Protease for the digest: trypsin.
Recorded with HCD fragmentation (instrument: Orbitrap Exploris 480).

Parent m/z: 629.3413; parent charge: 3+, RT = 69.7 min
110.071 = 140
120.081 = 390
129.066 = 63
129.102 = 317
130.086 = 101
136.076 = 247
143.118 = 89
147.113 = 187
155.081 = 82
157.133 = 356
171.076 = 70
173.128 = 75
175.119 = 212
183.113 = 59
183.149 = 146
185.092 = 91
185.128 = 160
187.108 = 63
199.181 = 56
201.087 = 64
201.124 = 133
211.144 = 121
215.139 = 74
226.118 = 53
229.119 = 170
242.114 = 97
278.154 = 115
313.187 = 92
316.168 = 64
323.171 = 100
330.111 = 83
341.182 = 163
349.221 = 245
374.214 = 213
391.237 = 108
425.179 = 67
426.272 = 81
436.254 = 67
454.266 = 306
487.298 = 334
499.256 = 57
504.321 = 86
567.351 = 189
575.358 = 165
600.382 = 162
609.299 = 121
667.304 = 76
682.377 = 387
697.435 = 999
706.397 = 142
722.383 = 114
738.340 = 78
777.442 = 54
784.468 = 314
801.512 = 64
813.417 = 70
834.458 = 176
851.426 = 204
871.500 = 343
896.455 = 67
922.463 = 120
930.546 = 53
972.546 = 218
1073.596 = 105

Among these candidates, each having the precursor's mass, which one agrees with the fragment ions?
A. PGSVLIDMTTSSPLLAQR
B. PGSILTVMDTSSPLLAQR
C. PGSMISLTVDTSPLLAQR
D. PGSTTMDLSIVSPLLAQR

It is A, PGSVLIDMTTSSPLLAQR. The number of matched b and y ions is 18 for A, 12 for B, 9 for C and 9 for D.

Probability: 99%
Identified fragments: y(1) 175.119 | y(3) 374.214 | y(4) 487.298 | y(5) 600.382 | y(6) 697.435 | y(6)++ 349.221 | y(7) 784.468 | y(8) 871.500 | y(8)++ 436.254 | y(9) 972.546 | y(10) 1073.596 | b(2) 155.081 | b(3) 242.114 | b(4) 341.182 | b(5) 454.266 | b(6) 567.351 | b(7) 682.377 | b(8) 813.417 | b(4)-H2O 323.171 | b(9)-H2O 896.455 | a(4) 313.187 | a(5) 426.272 | internal LA-CO 157.133 | internal PL-CO 183.149 | internal SP 185.092 | internal LA 185.128 | internal SV 187.108 | internal ID-CO 201.124 | internal PL 211.144 | internal ID 229.119